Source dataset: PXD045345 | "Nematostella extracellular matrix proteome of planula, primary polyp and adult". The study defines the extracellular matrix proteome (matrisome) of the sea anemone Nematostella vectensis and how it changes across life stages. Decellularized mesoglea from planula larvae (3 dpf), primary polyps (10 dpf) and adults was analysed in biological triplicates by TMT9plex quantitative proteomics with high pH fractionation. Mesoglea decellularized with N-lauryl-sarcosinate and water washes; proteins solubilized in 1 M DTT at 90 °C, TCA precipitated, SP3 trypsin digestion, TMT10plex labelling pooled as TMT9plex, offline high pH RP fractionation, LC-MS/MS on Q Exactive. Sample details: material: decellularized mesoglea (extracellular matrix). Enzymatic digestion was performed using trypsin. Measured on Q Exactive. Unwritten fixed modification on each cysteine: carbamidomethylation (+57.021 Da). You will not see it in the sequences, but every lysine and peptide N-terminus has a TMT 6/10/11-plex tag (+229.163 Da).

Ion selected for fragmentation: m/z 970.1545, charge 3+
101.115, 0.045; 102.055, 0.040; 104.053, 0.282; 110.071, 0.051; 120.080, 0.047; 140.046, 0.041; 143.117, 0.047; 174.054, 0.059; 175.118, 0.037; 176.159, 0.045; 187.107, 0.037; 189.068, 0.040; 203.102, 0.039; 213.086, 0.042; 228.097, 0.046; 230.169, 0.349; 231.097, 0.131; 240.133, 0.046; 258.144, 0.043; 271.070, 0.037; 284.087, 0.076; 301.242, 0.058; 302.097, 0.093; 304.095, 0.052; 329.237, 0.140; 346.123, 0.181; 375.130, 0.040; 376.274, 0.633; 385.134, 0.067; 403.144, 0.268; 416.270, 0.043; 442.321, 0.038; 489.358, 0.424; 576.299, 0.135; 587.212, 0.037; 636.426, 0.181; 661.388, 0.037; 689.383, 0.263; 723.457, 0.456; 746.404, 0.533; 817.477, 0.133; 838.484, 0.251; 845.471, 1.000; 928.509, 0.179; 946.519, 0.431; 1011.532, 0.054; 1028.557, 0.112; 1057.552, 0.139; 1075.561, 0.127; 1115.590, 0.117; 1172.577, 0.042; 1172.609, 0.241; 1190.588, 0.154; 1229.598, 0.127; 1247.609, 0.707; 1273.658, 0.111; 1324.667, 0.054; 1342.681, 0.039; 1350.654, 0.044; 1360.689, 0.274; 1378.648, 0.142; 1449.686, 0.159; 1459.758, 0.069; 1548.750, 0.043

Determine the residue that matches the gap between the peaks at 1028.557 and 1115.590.
Delta = 87.033; match: serine (S) (residue mass 87.032).

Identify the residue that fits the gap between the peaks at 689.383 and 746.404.
gap=57.021; residue=glycine (G); residue mass=57.021

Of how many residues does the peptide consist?
23 residues long.

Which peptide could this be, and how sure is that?
VSCLGVTEDGMAVSTGSW[Trp->Kynurenin]DSFLK
Confidence: 90%
Alternative assignments: n/a

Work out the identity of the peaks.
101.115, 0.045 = n/a; 102.055, 0.040 = immonium E; 104.053, 0.282 = immonium M; 110.071, 0.051 = n/a; 120.080, 0.047 = immonium F; 140.046, 0.041 = n/a; 143.117, 0.047 = n/a; 174.054, 0.059 = n/a; 175.118, 0.037 = n/a; 176.159, 0.045 = n/a; 187.107, 0.037 = internal VS; 189.068, 0.040 = internal GM; 203.102, 0.039 = internal TE-CO; 213.086, 0.042 = internal TE-H2O; 228.097, 0.046 = n/a; 230.169, 0.349 = cleaved tag; 231.097, 0.131 = internal TE; 240.133, 0.046 = internal GVT-H2O; 258.144, 0.043 = internal GVT; 271.070, 0.037 = n/a; 284.087, 0.076 = internal EDG-H2O; 301.242, 0.058 = a1; 302.097, 0.093 = internal EDG; 304.095, 0.052 = internal DGM; 329.237, 0.140 = b1; 346.123, 0.181 = internal TED; 375.130, 0.040 = internal DGMA; 376.274, 0.633 = y1; 385.134, 0.067 = n/a; 403.144, 0.268 = internal TEDG; 416.270, 0.043 = b2; 442.321, 0.038 = n/a; 489.358, 0.424 = y2; 576.299, 0.135 = b3; 587.212, 0.037 = n/a; 636.426, 0.181 = y3; 661.388, 0.037 = a4; 689.383, 0.263 = b4; 723.457, 0.456 = y4; 746.404, 0.533 = b5; 817.477, 0.133 = a6; 838.484, 0.251 = y5; 845.471, 1.000 = b6; 928.509, 0.179 = b7-H2O; 946.519, 0.431 = b7; 1011.532, 0.054 = y6-NH3; 1028.557, 0.112 = y6; 1057.552, 0.139 = b8-H2O; 1075.561, 0.127 = b8; 1115.590, 0.117 = y7; 1172.577, 0.042 = b9-H2O; 1172.609, 0.241 = y8; 1190.588, 0.154 = b9; 1229.598, 0.127 = b10-H2O; 1247.609, 0.707 = b10; 1273.658, 0.111 = y9; 1324.667, 0.054 = n/a; 1342.681, 0.039 = y10-H2O; 1350.654, 0.044 = a11; 1360.689, 0.274 = y10; 1378.648, 0.142 = b11; 1449.686, 0.159 = b12; 1459.758, 0.069 = y11; 1548.750, 0.043 = b13